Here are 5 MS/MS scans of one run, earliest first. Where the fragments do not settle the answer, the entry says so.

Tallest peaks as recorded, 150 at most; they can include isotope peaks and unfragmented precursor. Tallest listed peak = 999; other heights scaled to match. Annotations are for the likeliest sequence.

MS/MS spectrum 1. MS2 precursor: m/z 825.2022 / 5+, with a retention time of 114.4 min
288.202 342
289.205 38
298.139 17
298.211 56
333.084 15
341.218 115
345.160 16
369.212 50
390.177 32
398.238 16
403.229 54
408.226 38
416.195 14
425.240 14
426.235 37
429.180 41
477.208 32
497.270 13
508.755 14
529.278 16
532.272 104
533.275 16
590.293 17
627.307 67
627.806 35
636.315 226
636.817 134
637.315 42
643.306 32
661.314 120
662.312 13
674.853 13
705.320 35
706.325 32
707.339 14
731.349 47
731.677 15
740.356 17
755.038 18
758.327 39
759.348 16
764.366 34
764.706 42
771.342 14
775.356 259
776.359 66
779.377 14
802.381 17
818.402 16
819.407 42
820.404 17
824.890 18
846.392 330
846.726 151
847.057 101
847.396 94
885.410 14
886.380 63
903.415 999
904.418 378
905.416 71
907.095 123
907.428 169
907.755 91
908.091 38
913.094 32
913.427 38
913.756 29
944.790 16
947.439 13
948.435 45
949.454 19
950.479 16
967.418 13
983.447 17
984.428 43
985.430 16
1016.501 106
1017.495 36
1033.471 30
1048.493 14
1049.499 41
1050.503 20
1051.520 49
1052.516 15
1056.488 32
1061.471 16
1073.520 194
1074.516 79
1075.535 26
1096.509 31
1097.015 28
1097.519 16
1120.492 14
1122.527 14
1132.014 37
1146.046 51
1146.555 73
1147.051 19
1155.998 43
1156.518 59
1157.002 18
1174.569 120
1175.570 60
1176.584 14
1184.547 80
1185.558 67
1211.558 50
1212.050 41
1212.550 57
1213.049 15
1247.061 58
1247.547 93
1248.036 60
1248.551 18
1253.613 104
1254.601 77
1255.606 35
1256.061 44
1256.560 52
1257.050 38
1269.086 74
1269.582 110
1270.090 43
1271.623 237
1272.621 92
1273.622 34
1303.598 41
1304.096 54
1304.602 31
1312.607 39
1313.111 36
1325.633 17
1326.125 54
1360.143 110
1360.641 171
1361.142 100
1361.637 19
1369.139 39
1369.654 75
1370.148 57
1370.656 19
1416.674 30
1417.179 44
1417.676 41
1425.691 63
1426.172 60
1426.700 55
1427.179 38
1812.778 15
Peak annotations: y2 +LR at 288.202 | y3 +D at 403.229 | y4 +E at 532.272 | y5 +E at 661.314 | y6 +N at 775.356 | y7 +A at 846.392 | y8 +G at 903.415 | y9 +I at 1016.501 | y9++ at 508.755 | y10 +G at 1073.520 | y11 +T at 1174.569 | y12 +P at 1271.623 | y12++ at 636.315 | y24+++ at 819.407 | y38^5 at 802.381 | b3 +IIA at 298.211 | b5 +C(cam)A at 529.278 | b7 +SY at 779.377 | b12++ at 674.853 | b21++ at 1096.509 | b21+++ at 731.349 | b22++ +V at 1146.046 | b22+++ at 764.366 | b23++ +M at 1211.558 | b24++ +D at 1269.086 | b25++ +I at 1325.633 | b26++ +S at 1369.139 | b26+++ at 913.094 | b27++ +L at 1425.691 | y5-H2O at 643.306 | y6-NH3 at 758.327 | y8-H2O at 885.410 | y8-NH3 at 886.380 | y10-NH3 at 1056.488 | y12-H2O at 1253.613 | y12-NH3 at 1254.601 | y12-H2O++ at 627.307 | b26-H2O++ at 1360.143 | b27-H2O++ at 1416.674 | IAC(cam) internal at 345.160 | LPTG internal at 369.212 | IAC(cam)A internal at 416.195 | PTGIG internal at 426.235 | PTGIGA internal at 497.270 | y2 isotope at 289.205 | y4 isotope at 533.275 | y12-H2O++ isotope at 627.806 | y12++ isotope at 636.817 | y12++ 2nd isotope at 637.315 | y5 isotope at 662.312 | b22+++ isotope at 764.706 | y6 isotope at 776.359 | y7 isotope at 847.396 | y8 isotope at 904.418 | y8 2nd isotope at 905.416 | b26+++ isotope at 913.427 | b26+++ 2nd isotope at 913.756 | y10 isotope at 1074.516 | b21++ isotope at 1097.015 | b21++ 2nd isotope at 1097.519 | b22++ isotope at 1146.555 | b22++ 2nd isotope at 1147.051 | y11 isotope at 1175.570 | b23++ isotope at 1212.050 | b23++ 2nd isotope at 1212.550 | b23++ 3rd isotope at 1213.049 | y12-NH3 isotope at 1255.606 | b24++ isotope at 1269.582 | b24++ 2nd isotope at 1270.090 | y12 isotope at 1272.621 | y12 2nd isotope at 1273.622 | b25++ isotope at 1326.125 | b26-H2O++ isotope at 1360.641 | b26-H2O++ 2nd isotope at 1361.142 | b26-H2O++ 3rd isotope at 1361.637 | b27-H2O++ isotope at 1417.179 | b27-H2O++ 2nd isotope at 1417.676
Peptide call: IIAC(cam)ASYKPSKEESTSGSSHAVMDISLPTGIGANEEDLR picked at isotope +1
Confidence: 99%
Elemental formula: C173H282N48O64S2 | Calculated monoisotopic mass: 4119.9729 Da | Observed mass: 4120.975 Da (M+1 peak) | Residues whose order the peaks leave open: I2-A3, C4-A5, S6-Y7, K8-E12, E13-T15, S16-A21, L38-R39

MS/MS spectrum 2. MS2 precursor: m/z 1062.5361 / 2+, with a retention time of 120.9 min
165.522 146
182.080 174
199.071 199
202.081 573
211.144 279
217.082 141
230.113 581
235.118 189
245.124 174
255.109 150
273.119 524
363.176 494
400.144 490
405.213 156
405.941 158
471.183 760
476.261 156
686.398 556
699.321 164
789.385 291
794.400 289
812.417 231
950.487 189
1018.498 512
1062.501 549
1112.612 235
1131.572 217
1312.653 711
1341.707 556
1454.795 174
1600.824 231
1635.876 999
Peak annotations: y1 +Y at 182.080 | y8 at 950.487 | y11 +PHQ at 1312.653 | y14 +PLL at 1635.876 | b3 +SGG at 202.081 | b4 +A at 273.119 | b8 at 699.321 | b9 +L at 812.417 | b16 at 1600.824 | y3-H2O at 405.213 | b4-H2O at 255.109 | b6-H2O at 471.183 | b9-H2O at 794.400 | a4 at 245.124 | SE-H2O internal at 199.071 | PL internal at 211.144 | SE internal at 217.082 | TQ internal at 230.113 | PH internal at 235.118 | PHQ internal at 363.176 | LPHQ internal at 476.261 | PLLPHQ internal at 686.398
Peptide call: SGGASEPLLPHQPSLETQLY
Confidence: 90%
Elemental formula: C94H146N24O32 | Calculated monoisotopic mass: 2123.0535 Da | Precursor error: +2.0 ppm | Observed mass: 2123.058 Da | Residues whose order the peaks leave open: S1-G3, S5-E6, P7-L8, P10-Q12, P13-E16, T17-L19

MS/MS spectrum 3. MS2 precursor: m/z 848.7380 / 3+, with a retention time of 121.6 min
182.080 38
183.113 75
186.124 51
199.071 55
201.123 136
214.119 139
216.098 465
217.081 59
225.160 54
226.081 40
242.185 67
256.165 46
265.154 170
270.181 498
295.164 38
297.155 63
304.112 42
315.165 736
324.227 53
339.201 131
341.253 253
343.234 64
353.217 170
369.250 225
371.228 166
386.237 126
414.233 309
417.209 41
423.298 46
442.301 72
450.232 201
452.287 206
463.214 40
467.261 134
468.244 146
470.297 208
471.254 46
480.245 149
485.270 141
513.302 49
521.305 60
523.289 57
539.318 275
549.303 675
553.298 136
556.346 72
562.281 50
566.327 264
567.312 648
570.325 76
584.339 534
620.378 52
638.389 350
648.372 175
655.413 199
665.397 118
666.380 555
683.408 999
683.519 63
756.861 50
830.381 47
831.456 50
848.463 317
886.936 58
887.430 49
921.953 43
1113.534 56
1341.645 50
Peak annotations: y1 +Y at 182.080 | y2 +I at 295.164 | b2 +IK at 242.185 | b3 +T at 343.234 | b10 at 1113.534 | b12 +ID at 1341.645 | b14++ +NG at 756.861 | b15++ +F at 830.381 | b16++ +L at 886.936 | b2-NH3 at 225.160 | b16++ isotope at 887.430
Peptide call: IKTC(cam)SASDIHIDNGFLSESSSIY
Confidence: 90%
Elemental formula: C109H170N28O40S | Calculated monoisotopic mass: 2543.1850 Da | Precursor error: +2.8 ppm | Observed mass: 2543.192 Da | Residues whose order the peaks leave open: I1-K2, C4-H10, I11-D12, N13-G14, S17-S21

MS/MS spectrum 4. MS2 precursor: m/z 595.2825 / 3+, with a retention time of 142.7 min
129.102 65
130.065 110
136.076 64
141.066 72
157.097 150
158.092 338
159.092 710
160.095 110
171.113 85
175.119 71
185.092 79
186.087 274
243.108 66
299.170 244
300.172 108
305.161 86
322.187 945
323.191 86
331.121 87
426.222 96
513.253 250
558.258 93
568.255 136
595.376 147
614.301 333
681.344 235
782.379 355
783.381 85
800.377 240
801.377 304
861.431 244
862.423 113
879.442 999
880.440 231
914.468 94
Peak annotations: y1 +R at 175.119 | y2 +F at 322.187 | y4 +MD at 568.255 | y5 +I at 681.344 | y6 +T at 782.379 | y7 +P at 879.442 | b2 +NA at 186.087 | b3 +L at 299.170 | y2-NH3 at 305.161 | y7-H2O at 861.431 | y7-NH3 at 862.423 | a2 at 158.092 | PTIMD internal at 558.258 | b3 isotope at 300.172 | y2 isotope at 323.191 | y6 isotope at 783.381 | y7 isotope at 880.440
Peptide call: NALEN(deam)SQFPTIMDFR
Confidence: 75%
Also possible: NALENSQ(deam)FPTIMDFR (prob. 15%)
Observed mass: 1782.826 Da

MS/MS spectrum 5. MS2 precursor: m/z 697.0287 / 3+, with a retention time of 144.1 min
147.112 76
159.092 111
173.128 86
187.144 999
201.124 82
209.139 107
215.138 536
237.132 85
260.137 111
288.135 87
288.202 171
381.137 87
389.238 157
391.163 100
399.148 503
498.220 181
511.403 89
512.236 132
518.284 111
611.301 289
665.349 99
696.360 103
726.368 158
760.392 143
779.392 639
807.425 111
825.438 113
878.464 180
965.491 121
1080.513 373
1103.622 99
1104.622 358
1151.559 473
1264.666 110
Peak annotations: y1 +K at 147.112 | y3 +IE at 389.238 | y4 +E at 518.284 | y5 +F at 665.349 | y6 +N at 779.392 | y7 +V at 878.464 | y8 +S at 965.491 | y9 +D at 1080.513 | y10 +A at 1151.559 | b2 +TI at 215.138 | b7 at 726.368 | b8 +V at 825.438 | b8-H2O at 807.425 | a2 at 187.144 | NFE internal at 391.163 | PDGE internal at 399.148 | PDGEV internal at 498.220 | PDGEVI internal at 611.301
Peptide call: TILPDGEVIADSVNFEIEK
Confidence: 99%
Elemental formula: C93H149N21O33 | Calculated monoisotopic mass: 2088.0627 Da | Precursor error: +0.8 ppm | Observed mass: 2088.064 Da | Residues whose order the peaks leave open: T1-I2, L3-E7, I17-E18

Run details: For digestion, trypsin was used. The mass spectrometer used for acquisition was Q Exactive Plus.